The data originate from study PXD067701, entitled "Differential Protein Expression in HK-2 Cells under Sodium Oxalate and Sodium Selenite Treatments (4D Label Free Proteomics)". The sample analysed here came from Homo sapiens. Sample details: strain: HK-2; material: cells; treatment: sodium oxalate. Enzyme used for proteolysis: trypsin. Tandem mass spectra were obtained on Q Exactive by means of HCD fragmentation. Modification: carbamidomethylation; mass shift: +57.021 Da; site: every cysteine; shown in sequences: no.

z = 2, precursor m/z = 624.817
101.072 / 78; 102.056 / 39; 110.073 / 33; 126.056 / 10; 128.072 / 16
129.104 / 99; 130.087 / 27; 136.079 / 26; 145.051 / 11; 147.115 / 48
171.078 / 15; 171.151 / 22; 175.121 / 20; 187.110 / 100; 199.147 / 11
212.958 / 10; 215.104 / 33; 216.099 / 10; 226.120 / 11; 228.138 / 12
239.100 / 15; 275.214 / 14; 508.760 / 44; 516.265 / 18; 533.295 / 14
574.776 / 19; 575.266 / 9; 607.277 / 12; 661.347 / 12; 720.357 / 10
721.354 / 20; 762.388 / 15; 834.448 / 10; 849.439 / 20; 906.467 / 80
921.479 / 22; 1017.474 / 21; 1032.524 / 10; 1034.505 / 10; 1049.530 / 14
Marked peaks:
mz,ion
101.072,Q immonium
129.104,y1-18
130.087,y1-17
147.115,y1
187.110,a2
215.104,b2
508.760,y10-18^2
516.265,y5-17
533.295,y5
661.347,y6
762.388,y7
849.439,y8
906.467,y9
1017.474,y10-17
1034.505,y10
Top hit: DVQGSTQDSAIK [confident, 99%]
Elemental formula: C50H85N15O22
Calculated monoisotopic mass: 1247.5994 Da
Explained intensity: 61%
Observed mass: 1247.619 Da
Stretches of unproven order: D1-V2, D8-I11